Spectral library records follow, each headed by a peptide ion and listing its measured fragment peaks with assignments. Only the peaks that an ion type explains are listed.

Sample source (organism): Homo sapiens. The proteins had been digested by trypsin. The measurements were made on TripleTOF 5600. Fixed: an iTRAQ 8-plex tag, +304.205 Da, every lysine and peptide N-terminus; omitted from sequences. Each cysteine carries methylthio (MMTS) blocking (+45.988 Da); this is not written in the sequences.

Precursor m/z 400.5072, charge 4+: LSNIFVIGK
202.082 94 SN internal
305.208 139 tag ion
390.303 84 a1
418.294 353 b1
451.315 210 y1
487.315 185 b2-H2O
505.318 73 b2
508.337 999 y2
601.354 96 b3-H2O
602.349 18 b3-NH3
619.369 978 b3
621.416 190 y3
715.427 60 b4-NH3
732.448 327 b4
862.487 42 b5-NH3
879.524 48 b5
Estimated confidence: almost certain, 99%

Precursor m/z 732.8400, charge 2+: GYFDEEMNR
136.078 36 imm(Y)
175.121 65 y1
272.134 35 y2-NH3
289.161 13 y2
362.239 104 b1
420.201 46 y3
497.304 49 a2
525.294 57 b2
549.238 39 y4
661.266 19 y5-NH3
678.279 157 y5
724.337 16 prec-NH3++
776.288 20 y6-NH3
787.374 37 b4
793.302 20 y6
916.417 33 b5
1045.468 42 b6
1103.434 33 y8
1176.493 16 b7
1290.554 20 b8
1464.670 999 prec
Estimated confidence: almost certain, 99%

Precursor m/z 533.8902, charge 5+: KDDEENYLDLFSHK
110.072 999 imm(H)
136.076 796 imm(Y)
294.691 144 y2++
305.214 229 tag ion
369.264 132 b1++
426.768 130 b2++
451.317 702 y1
582.331 175 y7++
588.388 265 y2
670.359 176 b6++
675.410 131 y3
967.568 214 b3
Estimated confidence: almost certain, 99%

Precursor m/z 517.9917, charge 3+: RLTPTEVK
231.163 109 b1++
305.214 290 tag ion
451.317 826 y1
461.307 112 b1
501.802 180 b6++
550.390 222 y2
557.360 136 b2-NH3
647.448 143 a3
657.430 151 b3-H2O
658.413 148 b3-NH3
675.446 124 b3
679.419 130 y3
873.553 139 b5
974.595 193 a6
1002.590 263 b6
1551.967 999 prec
Estimated confidence: almost certain, 99%

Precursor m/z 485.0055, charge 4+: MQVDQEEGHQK
101.072 126 imm(Q)
104.052 167 imm(M)
110.073 304 imm(H)
305.211 999 tag ion
436.250 843 b1
451.314 534 y1
536.312 167 a2
562.357 138 y2-NH3
564.312 528 b2
579.380 122 y2
716.437 98 y3
773.454 91 y4
1274.646 91 y8
Estimated confidence: almost certain, 99%